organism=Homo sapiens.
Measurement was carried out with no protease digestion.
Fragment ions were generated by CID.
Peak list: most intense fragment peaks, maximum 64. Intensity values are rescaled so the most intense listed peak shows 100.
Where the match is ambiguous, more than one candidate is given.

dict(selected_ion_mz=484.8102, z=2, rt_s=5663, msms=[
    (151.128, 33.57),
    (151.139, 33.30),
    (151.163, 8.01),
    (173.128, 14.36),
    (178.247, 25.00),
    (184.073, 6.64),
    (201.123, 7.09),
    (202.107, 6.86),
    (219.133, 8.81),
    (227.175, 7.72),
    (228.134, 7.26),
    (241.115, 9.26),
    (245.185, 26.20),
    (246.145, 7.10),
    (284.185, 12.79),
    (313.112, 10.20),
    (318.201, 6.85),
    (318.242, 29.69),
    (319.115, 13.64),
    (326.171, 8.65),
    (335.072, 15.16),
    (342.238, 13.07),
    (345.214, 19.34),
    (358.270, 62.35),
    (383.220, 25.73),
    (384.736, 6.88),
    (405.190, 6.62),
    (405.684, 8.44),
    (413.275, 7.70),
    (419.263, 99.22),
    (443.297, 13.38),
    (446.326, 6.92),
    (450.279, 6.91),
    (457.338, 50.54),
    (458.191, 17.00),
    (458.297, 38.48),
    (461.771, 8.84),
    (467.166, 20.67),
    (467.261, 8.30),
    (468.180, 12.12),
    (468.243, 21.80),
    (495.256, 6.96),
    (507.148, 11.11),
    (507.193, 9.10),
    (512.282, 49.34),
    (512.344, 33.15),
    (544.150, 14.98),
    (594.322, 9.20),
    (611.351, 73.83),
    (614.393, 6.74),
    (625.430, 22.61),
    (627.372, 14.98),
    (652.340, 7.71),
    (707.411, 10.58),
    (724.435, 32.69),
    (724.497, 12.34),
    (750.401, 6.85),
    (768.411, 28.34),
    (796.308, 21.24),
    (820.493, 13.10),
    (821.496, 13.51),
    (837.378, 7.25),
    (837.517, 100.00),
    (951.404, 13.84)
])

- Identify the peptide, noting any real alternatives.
  1) NLANVVLLL, probability 0.99

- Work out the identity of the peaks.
  y2 +LL = 245.185, y3 +L = 358.270, y4 +V = 457.338, b2 +NL = 228.134, b5 +ANV = 512.282, b6 +V = 611.351, b7 +L = 724.435, b8 +L = 837.517, y2-H2O = 227.175, b5-NH3 = 495.256, b6-NH3 = 594.322, b7-NH3 = 707.411, b8-NH3 = 820.493, b8-NH3 13C = 821.496

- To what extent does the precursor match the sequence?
  Error in ppm: -0.8 (calculated m/z 484.8106).

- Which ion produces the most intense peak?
  m/z 837.517 represents b8, namely the first 8 residues (NLANVVLL), charge 1+.